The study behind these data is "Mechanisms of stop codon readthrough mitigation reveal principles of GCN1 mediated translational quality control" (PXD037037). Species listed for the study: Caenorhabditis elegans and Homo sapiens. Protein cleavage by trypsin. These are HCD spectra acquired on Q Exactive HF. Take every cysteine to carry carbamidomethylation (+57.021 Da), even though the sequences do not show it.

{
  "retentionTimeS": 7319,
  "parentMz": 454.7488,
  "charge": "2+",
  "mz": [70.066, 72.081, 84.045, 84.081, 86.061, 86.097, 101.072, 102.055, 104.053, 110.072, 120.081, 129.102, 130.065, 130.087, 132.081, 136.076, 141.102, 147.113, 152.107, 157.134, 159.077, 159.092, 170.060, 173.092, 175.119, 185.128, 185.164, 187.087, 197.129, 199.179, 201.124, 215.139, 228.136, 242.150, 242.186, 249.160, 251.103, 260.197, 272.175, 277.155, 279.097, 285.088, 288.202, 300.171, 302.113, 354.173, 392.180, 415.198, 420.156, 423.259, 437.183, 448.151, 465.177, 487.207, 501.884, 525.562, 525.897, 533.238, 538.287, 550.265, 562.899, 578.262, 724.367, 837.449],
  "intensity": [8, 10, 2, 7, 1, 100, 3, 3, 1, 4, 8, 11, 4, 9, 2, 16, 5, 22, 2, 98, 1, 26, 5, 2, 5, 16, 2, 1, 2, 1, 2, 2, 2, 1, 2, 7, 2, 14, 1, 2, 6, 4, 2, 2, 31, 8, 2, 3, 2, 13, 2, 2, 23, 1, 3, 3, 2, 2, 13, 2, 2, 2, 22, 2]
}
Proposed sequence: ALWDYIK (prob. 99%)
Elemental formula: C45H65N9O11; Theoretical neutral mass: 907.4804 Da; Error: +3.0 ppm; From protein: DM2 domain-containing protein (CELE_T24G10.2, Q22749); Organism: Caenorhabditis elegans
Explained peaks: 147.113 = y1, 260.197 = y2, 423.259 = y3, 538.287 = y4, 724.367 = y5, 837.449 = y6, 185.128 = b2, 129.102 = y1-H2O, 130.087 = y1-NH3, 242.186 = y2-H2O, 354.173 = y5-NH3++, 157.134 = a2, 249.160 = internal YI-CO, 251.103 = internal DY-CO, 272.175 = internal LW-CO, 277.155 = internal YI, 279.097 = internal DY, 300.171 = internal LW, 302.113 = internal WD, 392.180 = internal DYI, 415.198 = internal LWD, 465.177 = internal WDY, 578.262 = internal LWDY, 84.081 = K-NH3 immonium, 86.097 = L/I immonium, 136.076 = Y immonium, 159.092 = W immonium